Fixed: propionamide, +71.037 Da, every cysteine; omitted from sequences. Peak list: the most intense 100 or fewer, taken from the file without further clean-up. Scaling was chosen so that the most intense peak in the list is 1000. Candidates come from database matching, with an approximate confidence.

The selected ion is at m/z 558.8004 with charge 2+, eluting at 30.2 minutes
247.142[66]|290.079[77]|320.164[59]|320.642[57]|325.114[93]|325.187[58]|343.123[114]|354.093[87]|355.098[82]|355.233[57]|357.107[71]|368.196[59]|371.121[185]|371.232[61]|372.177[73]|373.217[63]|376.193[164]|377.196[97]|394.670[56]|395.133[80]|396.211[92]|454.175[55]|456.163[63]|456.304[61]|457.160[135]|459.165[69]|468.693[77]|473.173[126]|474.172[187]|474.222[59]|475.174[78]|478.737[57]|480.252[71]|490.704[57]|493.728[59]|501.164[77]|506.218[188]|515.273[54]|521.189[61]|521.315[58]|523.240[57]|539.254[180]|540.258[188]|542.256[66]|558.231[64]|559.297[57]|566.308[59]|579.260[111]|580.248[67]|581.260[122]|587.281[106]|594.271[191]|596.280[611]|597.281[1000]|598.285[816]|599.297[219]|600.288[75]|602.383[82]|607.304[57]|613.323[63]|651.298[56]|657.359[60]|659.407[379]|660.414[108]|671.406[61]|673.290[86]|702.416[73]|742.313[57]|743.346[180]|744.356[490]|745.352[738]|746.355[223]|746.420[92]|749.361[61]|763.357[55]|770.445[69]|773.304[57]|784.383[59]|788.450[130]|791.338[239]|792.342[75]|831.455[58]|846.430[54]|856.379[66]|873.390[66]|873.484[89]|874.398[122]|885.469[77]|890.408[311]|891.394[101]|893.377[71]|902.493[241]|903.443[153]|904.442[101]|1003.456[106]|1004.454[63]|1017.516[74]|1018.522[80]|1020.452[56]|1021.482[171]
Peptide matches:
* VDNEGTLQLK - 0.90
Mods: none
Formula: C47H81N13O18
Share of listed intensity explained: 10%
Bonds covered: 5 of 9
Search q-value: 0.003
Organism: Homo sapiens
Stretches of unproven order: T6-K10
Peak annotations: 659.41: y_6, 902.49: y_8, 788.45: y_7, 660.41: y_6 13C, 602.38: y_5, 1018.52: y_9 13C, 885.47: y_8-NH3, 1017.52: y_9, 770.45: y_7-H2O, 371.23: y_3-NH3

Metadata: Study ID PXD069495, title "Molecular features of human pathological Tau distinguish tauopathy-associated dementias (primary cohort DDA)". Sample species: Homo sapiens. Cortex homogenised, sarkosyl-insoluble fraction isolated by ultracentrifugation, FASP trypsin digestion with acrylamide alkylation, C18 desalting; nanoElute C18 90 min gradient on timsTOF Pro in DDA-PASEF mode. Sample conditions: material: cerebral cortex; clinical group: Alzheimer disease; extract: sarkosyl-insoluble fraction. Digestion was done with trypsin. Instrument used: timsTOF Pro.